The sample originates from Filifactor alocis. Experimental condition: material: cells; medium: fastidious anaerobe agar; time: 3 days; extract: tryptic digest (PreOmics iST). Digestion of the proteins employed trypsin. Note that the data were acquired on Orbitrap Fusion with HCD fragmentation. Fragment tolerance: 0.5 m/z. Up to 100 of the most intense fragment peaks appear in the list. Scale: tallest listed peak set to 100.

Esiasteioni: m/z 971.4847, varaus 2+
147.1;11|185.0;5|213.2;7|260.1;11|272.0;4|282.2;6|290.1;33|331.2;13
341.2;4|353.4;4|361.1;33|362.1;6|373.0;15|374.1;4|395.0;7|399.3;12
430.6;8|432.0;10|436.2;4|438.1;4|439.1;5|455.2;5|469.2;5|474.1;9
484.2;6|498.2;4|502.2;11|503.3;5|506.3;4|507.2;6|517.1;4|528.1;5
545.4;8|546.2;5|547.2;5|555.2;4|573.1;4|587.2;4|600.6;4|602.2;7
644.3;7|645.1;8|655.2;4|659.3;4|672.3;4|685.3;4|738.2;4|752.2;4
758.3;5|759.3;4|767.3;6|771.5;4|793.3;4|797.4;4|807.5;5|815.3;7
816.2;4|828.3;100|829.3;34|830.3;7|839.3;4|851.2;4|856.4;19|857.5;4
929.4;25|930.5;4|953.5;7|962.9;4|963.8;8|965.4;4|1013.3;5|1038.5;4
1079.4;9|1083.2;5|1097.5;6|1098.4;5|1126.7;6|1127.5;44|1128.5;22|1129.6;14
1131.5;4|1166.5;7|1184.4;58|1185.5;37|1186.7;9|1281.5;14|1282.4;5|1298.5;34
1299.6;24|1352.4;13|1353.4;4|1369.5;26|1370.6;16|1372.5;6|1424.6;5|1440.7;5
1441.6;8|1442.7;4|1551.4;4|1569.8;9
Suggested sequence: LVC[Carbamidomethyl]EAANGPTTPEGDVALK, 99%
Modifications: carbamidomethylation on C3 | Theoretical neutral mass: 1940.9513 Da | Mass error: +1.8 ppm | Matched intensity: 61% | Cleavages seen: 13 of 18 | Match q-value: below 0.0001 | From protein: Glutamate dehydrogenase (gluD, D6GU59)
Ion assignments: 147.1 -> y_1; 185.0 -> a_2; 213.2 -> b_2; 260.1 -> y_2; 331.2 -> y_3; 373.0 -> b_3; 374.1 -> b_3 iso1; 474.1 -> a_4; 484.2 -> b_4-H2O; 502.2 -> b_4; 555.2 -> b_5-H2O; 573.1 -> b_5; 602.2 -> y_6; 644.3 -> b_6; 758.3 -> b_7; 797.4 -> b_8-H2O; 815.3 -> b_8; 816.2 -> b_8 iso1; 828.3 -> y_8; 829.3 -> y_8 iso1; 856.4 -> y_17-H2O²⁺; 929.4 -> y_9; 930.5 -> y_9 iso1; 1097.5 -> b_11-NH3; 1127.5 -> y_11; 1128.5 -> y_11 iso1; 1166.5 -> y_12-H2O; 1184.4 -> y_12; 1185.5 -> y_12 iso1; 1281.5 -> y_13-NH3; 1282.4 -> y_13-NH3 iso1; 1298.5 -> y_13; 1299.6 -> y_13 iso1; 1369.5 -> y_14; 1370.6 -> y_14 iso1; 1440.7 -> y_15; 1569.8 -> y_16